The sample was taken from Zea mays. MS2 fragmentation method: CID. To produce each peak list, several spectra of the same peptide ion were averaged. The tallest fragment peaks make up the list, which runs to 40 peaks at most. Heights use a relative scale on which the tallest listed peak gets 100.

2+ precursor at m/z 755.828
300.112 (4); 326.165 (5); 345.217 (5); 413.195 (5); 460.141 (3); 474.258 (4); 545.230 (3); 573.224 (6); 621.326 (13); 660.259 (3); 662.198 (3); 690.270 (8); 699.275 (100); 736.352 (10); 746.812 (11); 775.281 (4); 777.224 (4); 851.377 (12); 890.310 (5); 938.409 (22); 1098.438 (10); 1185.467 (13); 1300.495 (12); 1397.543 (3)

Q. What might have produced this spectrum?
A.
- LPDSC(+57.02)SDDFEAVR, confident, 99%

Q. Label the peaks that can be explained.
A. 699.28 = y12²⁺, 938.41 = y8, 1185.47 = y10, 621.33 = y5, 1300.50 = y11, 851.38 = y7, 746.81 = p-H2O²⁺, 736.35 = y6, 1098.44 = y9, 690.27 = y12-H2O²⁺, 573.22 = b5, 413.20 = b4, 326.17 = b3, 345.22 = y3, 890.31 = b8, 300.11 = int. PDS, 474.26 = y4, 775.28 = b7, 1397.54 = y12, 460.14 = int. PDSC(+57.02), 545.23 = a5, 662.20 = int. PDSC(+57.02)SD, 660.26 = b6

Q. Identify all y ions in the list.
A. y3, y4, y5, y6, y7, y8, y9, y10, y11 and y12.

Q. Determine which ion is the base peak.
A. Assignment for m/z 699.275: y12²⁺, i.e. the last 12 residues (PDSCSDDFEAVR), charge 2+.

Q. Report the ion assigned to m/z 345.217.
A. Peak m/z 345.217 -> y3: the last 3 residues (AVR), charge 1+.

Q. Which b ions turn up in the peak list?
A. b3, b4, b5, b6, b7 and b8.